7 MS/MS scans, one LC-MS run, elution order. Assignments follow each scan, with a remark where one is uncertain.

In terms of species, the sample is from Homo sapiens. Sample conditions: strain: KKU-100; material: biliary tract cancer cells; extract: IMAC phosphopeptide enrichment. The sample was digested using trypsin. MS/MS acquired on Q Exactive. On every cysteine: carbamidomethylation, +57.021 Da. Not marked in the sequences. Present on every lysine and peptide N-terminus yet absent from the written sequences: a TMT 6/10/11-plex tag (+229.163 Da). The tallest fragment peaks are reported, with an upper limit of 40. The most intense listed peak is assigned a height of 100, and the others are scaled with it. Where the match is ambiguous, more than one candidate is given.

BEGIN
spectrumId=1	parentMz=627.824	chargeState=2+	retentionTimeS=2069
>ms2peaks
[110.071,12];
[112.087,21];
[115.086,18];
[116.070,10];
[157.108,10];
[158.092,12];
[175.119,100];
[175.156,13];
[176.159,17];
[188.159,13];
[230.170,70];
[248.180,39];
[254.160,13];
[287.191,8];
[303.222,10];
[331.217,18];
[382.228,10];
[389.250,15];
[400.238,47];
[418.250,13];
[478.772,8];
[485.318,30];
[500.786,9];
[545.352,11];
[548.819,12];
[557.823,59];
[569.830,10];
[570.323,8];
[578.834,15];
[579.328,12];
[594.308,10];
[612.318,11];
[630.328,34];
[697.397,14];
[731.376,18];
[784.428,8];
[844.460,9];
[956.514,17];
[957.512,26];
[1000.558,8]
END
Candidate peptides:
#1 TSPDT[+79.9663]LRR (0.98)
Chemical formula: C46[13C]4H89N15[15N]O19P
Theoretical neutral mass: 1253.6332 Da
Share of listed intensity explained: 45%
Bonds covered: 4 of 7
Assigned peaks: 175.12 = y1, 331.22 = b1, 418.25 = b2, 630.33 = b4, 157.11 = y1-H2O, 158.09 = y1-NH3, 400.24 = b2-H2O, 612.32 = b4-H2O, 303.22 = a1, 578.83 = parent-H3PO4++, 112.09 = immonium R-NH3, 230.17 = whole tag

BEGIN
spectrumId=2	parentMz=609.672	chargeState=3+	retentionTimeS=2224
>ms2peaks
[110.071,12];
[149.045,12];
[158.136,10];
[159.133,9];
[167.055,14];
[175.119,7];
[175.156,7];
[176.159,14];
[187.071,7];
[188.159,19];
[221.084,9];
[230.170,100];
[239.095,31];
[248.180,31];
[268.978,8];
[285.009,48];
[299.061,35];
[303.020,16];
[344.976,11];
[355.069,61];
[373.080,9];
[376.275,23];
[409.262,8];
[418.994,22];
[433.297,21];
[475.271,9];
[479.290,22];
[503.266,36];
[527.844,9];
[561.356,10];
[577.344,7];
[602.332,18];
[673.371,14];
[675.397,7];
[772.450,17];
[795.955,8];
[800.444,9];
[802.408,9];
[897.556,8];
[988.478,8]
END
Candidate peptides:
#1 KTEGT[+79.9663]PNQGK (0.90)
Chemical formula: C67[13C]12H135N17[15N]3O26P
Theoretical neutral mass: 1825.9908 Da
Share of listed intensity explained: 28%
Bonds covered: 6 of 9
Assigned peaks: 376.28 = y1, 433.30 = y2, 561.36 = y3, 675.40 = y4, 772.45 = y5, 409.26 = b3++, 479.29 = b5-H3PO4++, 230.17 = whole tag

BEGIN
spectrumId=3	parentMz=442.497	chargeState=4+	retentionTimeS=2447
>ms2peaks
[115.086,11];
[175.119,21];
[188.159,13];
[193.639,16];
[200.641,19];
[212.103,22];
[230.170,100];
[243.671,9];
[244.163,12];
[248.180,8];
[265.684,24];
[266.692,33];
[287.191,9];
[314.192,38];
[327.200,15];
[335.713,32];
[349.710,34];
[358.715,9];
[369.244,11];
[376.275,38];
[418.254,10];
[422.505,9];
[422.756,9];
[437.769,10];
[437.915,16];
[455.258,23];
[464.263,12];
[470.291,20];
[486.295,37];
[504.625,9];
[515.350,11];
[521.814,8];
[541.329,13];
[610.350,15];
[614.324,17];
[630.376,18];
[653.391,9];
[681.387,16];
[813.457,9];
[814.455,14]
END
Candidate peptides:
#1 RTAS[+79.9663]APNLDRK (0.99)
Chemical formula: C66[13C]8H130N21[15N]2O24P
Theoretical neutral mass: 1765.9606 Da
Share of listed intensity explained: 57%
Bonds covered: 7 of 10
Assigned peaks: 376.28 = y1, 266.69 = y2++, 437.77 = y5++, 486.30 = y6++, 521.81 = y7++, 193.64 = b1++, 244.16 = b2++, 515.35 = y2-NH3, 630.38 = y3-NH3, 470.29 = b2-NH3, 541.33 = b3-NH3, 314.19 = b4-H3PO4++, 349.71 = b5-H3PO4++, 455.26 = b7-H3PO4++, 212.10 = int. PN, 230.17 = whole tag

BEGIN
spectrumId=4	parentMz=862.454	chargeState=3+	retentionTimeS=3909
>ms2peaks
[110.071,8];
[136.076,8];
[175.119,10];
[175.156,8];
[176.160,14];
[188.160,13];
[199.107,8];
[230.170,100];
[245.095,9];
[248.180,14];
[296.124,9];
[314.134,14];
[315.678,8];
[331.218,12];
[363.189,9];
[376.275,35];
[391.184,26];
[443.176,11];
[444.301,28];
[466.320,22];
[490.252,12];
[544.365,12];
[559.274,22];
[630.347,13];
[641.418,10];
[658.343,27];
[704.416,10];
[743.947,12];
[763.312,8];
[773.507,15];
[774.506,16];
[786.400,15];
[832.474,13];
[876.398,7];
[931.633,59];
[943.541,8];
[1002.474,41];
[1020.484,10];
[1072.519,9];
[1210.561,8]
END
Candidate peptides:
#1 CVSVQT[+79.9663]DPTDEIPTKK (0.50)
#2 CVS[+79.9663]VQTDPTDEIPTKK (0.10)
The peaks do not settle the modification site.
Assigned peaks (best match): 376.28 = y1, 931.63 = y4, 466.32 = y4++, 743.95 = y9++, 786.40 = b5-NH3, 296.12 = int. DPT-H2O, 314.13 = int. DPT, 443.18 = int. PTDE, 230.17 = whole tag

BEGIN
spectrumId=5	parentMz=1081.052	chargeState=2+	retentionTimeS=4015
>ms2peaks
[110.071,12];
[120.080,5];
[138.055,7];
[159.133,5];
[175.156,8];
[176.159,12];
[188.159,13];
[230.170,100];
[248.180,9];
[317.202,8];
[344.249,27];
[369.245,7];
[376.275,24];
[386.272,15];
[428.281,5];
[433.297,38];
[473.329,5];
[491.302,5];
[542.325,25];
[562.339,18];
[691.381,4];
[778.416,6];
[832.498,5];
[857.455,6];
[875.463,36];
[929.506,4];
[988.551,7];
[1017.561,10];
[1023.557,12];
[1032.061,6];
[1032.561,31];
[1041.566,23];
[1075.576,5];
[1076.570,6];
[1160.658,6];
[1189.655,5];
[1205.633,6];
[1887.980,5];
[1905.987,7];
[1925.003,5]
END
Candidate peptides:
#1 RSSGFIS[+79.9663]ELPSEEGK (0.45)
#2 RSS[+79.9663]GFISELPSEEGK (0.35)
#3 RS[+79.9663]SGFISELPSEEGK (0.20)
The peaks do not settle the modification site.
Assigned peaks (best match): 376.28 = y1, 433.30 = y2, 562.34 = y3, 691.38 = y4, 778.42 = y5, 875.46 = y6, 988.55 = y7, 386.27 = b1, 857.46 = y6-H2O, 542.33 = b3-H2O, 1075.58 = b8-H3PO4, 1032.06 = parent-H3PO4++, 120.08 = immonium F, 230.17 = whole tag

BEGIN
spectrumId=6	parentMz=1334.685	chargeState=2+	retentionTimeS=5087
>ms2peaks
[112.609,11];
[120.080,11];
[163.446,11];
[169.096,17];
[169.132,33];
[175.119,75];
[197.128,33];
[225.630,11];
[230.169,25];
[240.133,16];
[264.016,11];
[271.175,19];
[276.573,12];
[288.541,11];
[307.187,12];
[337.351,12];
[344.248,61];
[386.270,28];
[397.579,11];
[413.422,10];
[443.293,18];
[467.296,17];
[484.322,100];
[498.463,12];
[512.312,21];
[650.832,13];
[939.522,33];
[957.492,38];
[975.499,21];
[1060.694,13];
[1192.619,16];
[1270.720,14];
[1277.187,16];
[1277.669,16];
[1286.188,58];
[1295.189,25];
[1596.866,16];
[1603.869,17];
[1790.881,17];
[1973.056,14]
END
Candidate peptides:
#1 RGS[+79.9663]SGSVDETLFALPAASEPVIR (0.40)
#2 RGSSGSVDET[+79.9663]LFALPAASEPVIR (0.25)
#3 RGSSGS[+79.9663]VDETLFALPAASEPVIR (0.10)
#4 RGSS[+79.9663]GSVDETLFALPAASEPVIR (0.10)
The peaks do not settle the modification site.
Assigned peaks (best match): 175.12 = y1, 484.32 = y4, 939.52 = y9, 1270.72 = y12, 386.27 = b1, 443.29 = b2, 271.18 = y2-NH3, 467.30 = y4-NH3, 1596.87 = y15-NH3, 512.31 = b3-H3PO4, 957.49 = b8-H3PO4, 650.83 = b11-H3PO4++, 169.10 = int. PA, 169.13 = int. PV-CO, 197.13 = int. PV, 240.13 = int. PAA, 120.08 = immonium F, 230.17 = whole tag

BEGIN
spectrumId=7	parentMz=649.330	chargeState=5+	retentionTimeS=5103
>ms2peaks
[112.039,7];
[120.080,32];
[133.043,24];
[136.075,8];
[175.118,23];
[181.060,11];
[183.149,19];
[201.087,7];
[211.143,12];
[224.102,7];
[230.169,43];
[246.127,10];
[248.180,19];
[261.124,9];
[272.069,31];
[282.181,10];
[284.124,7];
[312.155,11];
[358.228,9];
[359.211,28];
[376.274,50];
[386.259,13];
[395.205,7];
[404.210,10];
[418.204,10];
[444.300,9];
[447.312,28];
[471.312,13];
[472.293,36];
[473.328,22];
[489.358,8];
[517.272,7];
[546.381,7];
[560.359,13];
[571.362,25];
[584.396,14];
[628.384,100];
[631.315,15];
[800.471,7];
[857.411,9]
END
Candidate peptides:
#1 ELVGPPLAETVFT[+79.9663]PKTS[+79.9663]PENVQDR (0.50)
#2 ELVGPPLAET[+79.9663]VFTPKTS[+79.9663]PENVQDR (0.10)
#3 ELVGPPLAETVFTPKT[+79.9663]S[+79.9663]PENVQDR (0.10)
#4 ELVGPPLAET[+79.9663]VFT[+79.9663]PKTSPENVQDR (0.05)
The peaks do not settle the modification site.
Assigned peaks (best match): 175.12 = y1, 418.20 = y3, 517.27 = y4, 631.32 = y5, 857.41 = y7, 359.21 = b1, 472.29 = b2, 571.36 = b3, 628.38 = b4, 444.30 = a2, 183.15 = int. PL-CO, 201.09 = int. AE, 211.14 = int. PL, 282.18 = int. PLA, 120.08 = immonium F, 230.17 = whole tag